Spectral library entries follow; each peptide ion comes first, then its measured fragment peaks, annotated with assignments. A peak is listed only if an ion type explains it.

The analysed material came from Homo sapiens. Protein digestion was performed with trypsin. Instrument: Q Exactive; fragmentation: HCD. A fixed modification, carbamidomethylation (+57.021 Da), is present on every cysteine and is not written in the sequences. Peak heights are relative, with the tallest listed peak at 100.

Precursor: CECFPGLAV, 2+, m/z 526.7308
84.045 3 imm E-H2O
86.097 100 imm L/I
118.086 34 y(1)
120.081 22 imm F
127.087 3 int PG-CO
133.043 9 a(1)
155.081 6 int PG
157.134 3 int LA-CO
171.113 3 y(2)-H2O
185.128 3 int LA
189.123 33 y(2)
262.085 2 a(2)
268.165 6 int PGL
280.110 2 int CF-CO
290.080 7 b(2)
308.106 2 int CF
339.203 2 int PGLA
450.111 18 b(3)
462.179 3 int CFPG
569.184 3 a(4)
597.180 12 b(4)
751.253 12 b(6)
836.339 2 a(7)
864.335 2 b(7)
ID confidence: very high, 99%